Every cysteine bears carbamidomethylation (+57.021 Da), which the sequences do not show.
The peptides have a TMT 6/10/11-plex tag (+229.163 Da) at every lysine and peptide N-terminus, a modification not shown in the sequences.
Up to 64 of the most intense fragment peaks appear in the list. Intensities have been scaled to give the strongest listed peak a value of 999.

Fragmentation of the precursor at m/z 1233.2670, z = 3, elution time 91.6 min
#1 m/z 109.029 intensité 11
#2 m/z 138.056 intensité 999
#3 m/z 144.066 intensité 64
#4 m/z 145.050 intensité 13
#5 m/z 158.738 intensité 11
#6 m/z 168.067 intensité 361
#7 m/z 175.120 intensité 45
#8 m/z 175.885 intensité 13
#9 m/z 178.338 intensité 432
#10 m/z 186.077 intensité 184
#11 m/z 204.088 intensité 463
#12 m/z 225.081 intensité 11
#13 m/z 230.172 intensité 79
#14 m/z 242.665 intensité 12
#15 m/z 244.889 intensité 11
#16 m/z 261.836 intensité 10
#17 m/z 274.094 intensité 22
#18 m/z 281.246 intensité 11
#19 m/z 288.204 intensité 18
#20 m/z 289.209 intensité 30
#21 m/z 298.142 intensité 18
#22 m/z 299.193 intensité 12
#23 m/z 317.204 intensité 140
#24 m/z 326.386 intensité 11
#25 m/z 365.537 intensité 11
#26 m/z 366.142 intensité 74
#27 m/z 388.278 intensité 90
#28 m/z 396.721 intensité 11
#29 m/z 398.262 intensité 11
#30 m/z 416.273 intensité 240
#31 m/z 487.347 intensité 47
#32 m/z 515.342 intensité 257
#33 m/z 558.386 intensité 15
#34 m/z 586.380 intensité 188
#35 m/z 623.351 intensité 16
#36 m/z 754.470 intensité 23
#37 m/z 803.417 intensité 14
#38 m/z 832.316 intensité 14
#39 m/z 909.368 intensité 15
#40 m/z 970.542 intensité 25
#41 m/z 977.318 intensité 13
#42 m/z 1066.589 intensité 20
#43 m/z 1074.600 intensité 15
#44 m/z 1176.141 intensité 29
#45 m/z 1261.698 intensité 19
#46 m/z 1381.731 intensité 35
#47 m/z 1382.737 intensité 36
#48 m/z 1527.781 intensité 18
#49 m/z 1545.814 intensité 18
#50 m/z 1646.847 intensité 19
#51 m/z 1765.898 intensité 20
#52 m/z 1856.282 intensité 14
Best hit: SVVAPATDGGLNLTSTFLR with an N-glycan of about 1550 Da, composition not settled [90%]
Neutral mass: 3696.779 Da
Assignments:
#1 m/z 109.029 intensité 11 (n/a)
#2 m/z 138.056 intensité 999 (oxonium HexNAc fragment)
#3 m/z 144.066 intensité 64 (oxonium HexNAc fragment)
#4 m/z 145.050 intensité 13 (n/a)
#5 m/z 158.738 intensité 11 (n/a)
#6 m/z 168.067 intensité 361 (oxonium HexNAc-2H2O)
#7 m/z 175.120 intensité 45 (y1)
#8 m/z 175.885 intensité 13 (n/a)
#9 m/z 178.338 intensité 432 (n/a)
#10 m/z 186.077 intensité 184 (oxonium HexNAc-H2O)
#11 m/z 204.088 intensité 463 (oxonium HexNAc)
#12 m/z 225.081 intensité 11 (n/a)
#13 m/z 230.172 intensité 79 (cleaved tag)
#14 m/z 242.665 intensité 12 (n/a)
#15 m/z 244.889 intensité 11 (n/a)
#16 m/z 261.836 intensité 10 (n/a)
#17 m/z 274.094 intensité 22 (n/a)
#18 m/z 281.246 intensité 11 (n/a)
#19 m/z 288.204 intensité 18 (y2)
#20 m/z 289.209 intensité 30 (a1)
#21 m/z 298.142 intensité 18 (n/a)
#22 m/z 299.193 intensité 12 (n/a)
#23 m/z 317.204 intensité 140 (b1)
#24 m/z 326.386 intensité 11 (n/a)
#25 m/z 365.537 intensité 11 (n/a)
#26 m/z 366.142 intensité 74 (oxonium HexHexNAc)
#27 m/z 388.278 intensité 90 (a2)
#28 m/z 396.721 intensité 11 (n/a)
#29 m/z 398.262 intensité 11 (b2-H2O)
#30 m/z 416.273 intensité 240 (b2)
#31 m/z 487.347 intensité 47 (a3)
#32 m/z 515.342 intensité 257 (b3)
#33 m/z 558.386 intensité 15 (a4)
#34 m/z 586.380 intensité 188 (b4)
#35 m/z 623.351 intensité 16 (y5)
#36 m/z 754.470 intensité 23 (b6)
#37 m/z 803.417 intensité 14 (n/a)
#38 m/z 832.316 intensité 14 (n/a)
#39 m/z 909.368 intensité 15 (n/a)
#40 m/z 970.542 intensité 25 (b8)
#41 m/z 977.318 intensité 13 (n/a)
#42 m/z 1066.589 intensité 20 (n/a)
#43 m/z 1074.600 intensité 15 (Y0 2+)
#44 m/z 1176.141 intensité 29 (Y1 2+)
#45 m/z 1261.698 intensité 19 (n/a)
#46 m/z 1381.731 intensité 35 (n/a)
#47 m/z 1382.737 intensité 36 (n/a)
#48 m/z 1527.781 intensité 18 (n/a)
#49 m/z 1545.814 intensité 18 (n/a)
#50 m/z 1646.847 intensité 19 (n/a)
#51 m/z 1765.898 intensité 20 (n/a)
#52 m/z 1856.282 intensité 14 (n/a)

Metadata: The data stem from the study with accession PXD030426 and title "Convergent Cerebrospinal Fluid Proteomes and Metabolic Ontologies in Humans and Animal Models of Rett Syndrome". Species in the dataset: Homo sapiens and Rattus norvegicus. Digestion protease: trypsin. The fragmentation method was HCD, and the measurements were made on Orbitrap Fusion Lumos.